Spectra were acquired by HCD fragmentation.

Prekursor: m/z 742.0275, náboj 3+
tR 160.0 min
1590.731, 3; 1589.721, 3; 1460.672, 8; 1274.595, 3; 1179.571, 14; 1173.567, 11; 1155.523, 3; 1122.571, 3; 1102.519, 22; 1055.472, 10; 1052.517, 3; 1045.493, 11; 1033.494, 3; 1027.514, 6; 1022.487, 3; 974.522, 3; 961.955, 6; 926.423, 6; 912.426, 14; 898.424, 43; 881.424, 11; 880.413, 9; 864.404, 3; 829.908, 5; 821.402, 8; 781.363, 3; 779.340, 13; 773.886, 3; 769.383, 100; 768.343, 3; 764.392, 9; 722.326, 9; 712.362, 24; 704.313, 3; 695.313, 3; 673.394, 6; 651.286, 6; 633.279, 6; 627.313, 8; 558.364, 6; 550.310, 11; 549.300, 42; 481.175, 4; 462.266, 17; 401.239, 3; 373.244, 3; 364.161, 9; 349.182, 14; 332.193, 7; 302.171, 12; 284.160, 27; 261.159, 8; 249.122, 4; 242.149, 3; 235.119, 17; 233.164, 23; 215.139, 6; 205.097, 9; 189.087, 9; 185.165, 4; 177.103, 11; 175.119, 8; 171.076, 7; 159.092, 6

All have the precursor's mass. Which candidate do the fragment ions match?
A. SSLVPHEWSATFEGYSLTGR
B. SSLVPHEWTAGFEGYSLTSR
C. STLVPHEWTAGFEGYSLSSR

C. b and y ions matched in the spectrum: 1 for A, 2 for B and 19 for C.

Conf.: 99%
Explained peaks: 159.092 W immonium | 171.076 b2-H2O | 175.119 y1 | 177.103 int GF-CO | 189.087 b2 | 205.097 int GF | 215.139 int TL | 235.119 int PH | 284.160 b3-H2O | 302.171 b3 | 349.182 y3 | 364.161 int PHE | 373.244 a4 | 401.239 b4 | 462.266 y4 | 549.300 y5 | 651.286 int PHEWT | 712.362 y6 | 722.326 y13-NH3 2+ | 764.392 b7 | 769.383 y7 | 880.413 y8-H2O | 898.424 y8 | 912.426 y16 2+ | 961.955 y17 2+ | 1045.493 y9 | 1102.519 y10 | 1179.571 b11 | 1274.595 y12 | 1460.672 y13 | 1589.721 y14 | 1590.731 y14 iso1